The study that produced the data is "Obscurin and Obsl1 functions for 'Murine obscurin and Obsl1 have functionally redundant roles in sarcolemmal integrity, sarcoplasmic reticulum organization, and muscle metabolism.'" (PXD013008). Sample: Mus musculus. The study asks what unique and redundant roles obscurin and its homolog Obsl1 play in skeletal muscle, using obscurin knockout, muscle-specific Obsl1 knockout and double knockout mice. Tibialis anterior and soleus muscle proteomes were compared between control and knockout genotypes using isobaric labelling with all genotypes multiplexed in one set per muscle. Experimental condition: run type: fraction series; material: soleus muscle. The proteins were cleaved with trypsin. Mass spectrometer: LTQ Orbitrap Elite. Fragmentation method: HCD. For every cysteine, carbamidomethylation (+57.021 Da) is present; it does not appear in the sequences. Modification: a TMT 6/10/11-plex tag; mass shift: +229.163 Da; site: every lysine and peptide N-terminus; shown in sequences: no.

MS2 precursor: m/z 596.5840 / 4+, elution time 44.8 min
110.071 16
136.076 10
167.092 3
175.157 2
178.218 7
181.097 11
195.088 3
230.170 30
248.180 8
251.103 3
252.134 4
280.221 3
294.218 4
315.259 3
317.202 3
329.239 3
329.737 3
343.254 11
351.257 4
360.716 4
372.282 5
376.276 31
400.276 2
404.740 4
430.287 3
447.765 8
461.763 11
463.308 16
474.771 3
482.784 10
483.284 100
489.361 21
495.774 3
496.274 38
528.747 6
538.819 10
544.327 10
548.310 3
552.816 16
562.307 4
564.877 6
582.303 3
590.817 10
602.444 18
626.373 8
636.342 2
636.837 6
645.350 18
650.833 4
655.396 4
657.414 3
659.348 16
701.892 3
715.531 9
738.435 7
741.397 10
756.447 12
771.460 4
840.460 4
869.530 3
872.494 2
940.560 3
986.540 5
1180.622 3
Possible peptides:
#1 SLNLNTNHGHILVDYSK (confidence 0.99)
Calculated mass: 2382.3061 Da
Error: +0.3 ppm
Intensity explained: 33%
Bonds covered: 15 of 16
Neutral mass: 2382.307 Da
Peptide ends: one end was not made by the enzyme
Assignments: 110.071 immonium H, 136.076 immonium Y, 230.170 intact tag, 317.202 b1, 376.276 y1, 430.287 b2, 463.308 y2, 544.327 b3, 548.310 b13+++, 562.307 b8++, 582.303 b9-NH3++, 590.817 b9++, 626.373 y3, 650.833 b10-NH3++, 657.414 b4, 659.348 b10++, 741.397 y4, 771.460 b5, 840.460 y5, 872.494 b6, 986.540 b7, 1180.622 b9